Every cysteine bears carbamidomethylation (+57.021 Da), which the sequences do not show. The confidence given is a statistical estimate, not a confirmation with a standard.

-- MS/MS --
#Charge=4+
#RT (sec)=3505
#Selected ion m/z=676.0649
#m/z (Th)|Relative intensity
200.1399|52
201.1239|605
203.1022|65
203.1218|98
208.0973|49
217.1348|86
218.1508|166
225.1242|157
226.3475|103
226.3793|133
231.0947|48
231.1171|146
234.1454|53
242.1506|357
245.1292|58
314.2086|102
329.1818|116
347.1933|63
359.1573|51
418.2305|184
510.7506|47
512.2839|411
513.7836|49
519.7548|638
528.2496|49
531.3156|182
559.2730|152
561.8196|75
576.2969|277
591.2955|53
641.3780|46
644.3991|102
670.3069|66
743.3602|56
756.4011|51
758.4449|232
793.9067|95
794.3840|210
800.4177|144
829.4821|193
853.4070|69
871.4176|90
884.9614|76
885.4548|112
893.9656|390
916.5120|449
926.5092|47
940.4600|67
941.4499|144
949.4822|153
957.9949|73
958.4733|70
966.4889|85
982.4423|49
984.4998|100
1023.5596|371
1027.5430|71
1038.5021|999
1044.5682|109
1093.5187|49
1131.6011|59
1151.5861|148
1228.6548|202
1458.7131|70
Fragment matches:
  234.1454 y2 +SK
  528.2496 y4 +MY
  982.4423 y8
  1093.5187 b9
  794.3840 b14-NH3++
  203.1022 a2
Putative peptide: TELNYKNTEPVLDSDGSYFMYSK (prob. 0.60)
Observed mass: 2700.230 Da
Likely also present: TVLPFSQEFQR (2+), giving b2 201.1239, b3 314.2086, y7 941.4499, y8 1038.5021, y9 1151.5861

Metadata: Sample: Homo sapiens. Protease used: trypsin. These are HCD spectra acquired on Orbitrap Exploris 480.